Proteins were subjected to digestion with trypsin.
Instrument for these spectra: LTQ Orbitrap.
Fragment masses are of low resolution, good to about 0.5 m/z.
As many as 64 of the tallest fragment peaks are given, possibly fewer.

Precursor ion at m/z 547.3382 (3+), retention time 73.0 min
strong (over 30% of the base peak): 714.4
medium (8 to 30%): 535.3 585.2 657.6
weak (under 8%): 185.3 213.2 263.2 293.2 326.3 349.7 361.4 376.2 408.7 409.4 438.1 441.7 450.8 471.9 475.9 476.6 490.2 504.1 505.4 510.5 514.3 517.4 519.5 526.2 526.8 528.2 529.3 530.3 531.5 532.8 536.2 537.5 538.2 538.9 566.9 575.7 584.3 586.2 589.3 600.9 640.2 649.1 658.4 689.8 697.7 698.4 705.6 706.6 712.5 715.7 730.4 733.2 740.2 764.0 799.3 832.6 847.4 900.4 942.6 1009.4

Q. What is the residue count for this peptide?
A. 14 amino acid residues.

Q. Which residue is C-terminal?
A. It is arginine (R).

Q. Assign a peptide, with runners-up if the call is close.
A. LVINGK[+6.0201]PITIFQER[+6.0201] (0.99)

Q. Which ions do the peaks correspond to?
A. [(213.2, "b2"), (349.7, "y5^2"), (438.1, "y3"), (528.2, "b10^2"), (585.2, "y4"), (586.2, "y4 iso1"), (600.9, "y10^2"), (698.4, "y5"), (714.4, "y12^2"), (764.0, "y13^2"), (1009.4, "y8")]